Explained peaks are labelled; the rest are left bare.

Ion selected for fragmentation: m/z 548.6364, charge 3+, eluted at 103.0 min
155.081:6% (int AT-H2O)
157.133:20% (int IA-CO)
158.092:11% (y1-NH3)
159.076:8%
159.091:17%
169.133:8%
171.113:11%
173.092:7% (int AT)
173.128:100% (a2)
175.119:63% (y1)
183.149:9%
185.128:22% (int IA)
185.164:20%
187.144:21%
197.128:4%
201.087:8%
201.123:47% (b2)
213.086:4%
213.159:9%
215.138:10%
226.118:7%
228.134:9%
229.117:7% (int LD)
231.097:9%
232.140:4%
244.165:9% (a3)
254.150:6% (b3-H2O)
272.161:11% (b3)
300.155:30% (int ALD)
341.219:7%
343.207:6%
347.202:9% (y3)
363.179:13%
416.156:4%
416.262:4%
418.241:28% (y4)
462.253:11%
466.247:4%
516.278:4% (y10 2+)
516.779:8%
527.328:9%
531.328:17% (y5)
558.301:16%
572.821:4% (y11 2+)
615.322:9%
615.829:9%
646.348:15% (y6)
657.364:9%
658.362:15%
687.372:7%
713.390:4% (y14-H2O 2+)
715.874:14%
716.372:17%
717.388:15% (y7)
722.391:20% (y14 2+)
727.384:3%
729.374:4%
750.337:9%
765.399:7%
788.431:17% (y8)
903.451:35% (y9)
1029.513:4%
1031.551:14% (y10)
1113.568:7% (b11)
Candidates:
1. SIALDLKDAADIATAR (very high)
PTMs: none | Calculated monoisotopic mass: 1642.8890 Da | Precursor error: -1.0 ppm | Explained intensity: 60% | Bonds covered: 12 of 15 | Protein match: CAIB/BAIF family protein (SPO3647, Q5LMB6) | Location: 56-71

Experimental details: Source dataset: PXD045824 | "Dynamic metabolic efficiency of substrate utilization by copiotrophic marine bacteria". Organisms in this study: Alteromonas macleodii and Ruegeria pomeroyi DSS-3. Recorded for this sample: strain: DSS-3; material: cells; medium: glucose + acetate. The proteins had been digested by trypsin. Spectrometer: Orbitrap Fusion.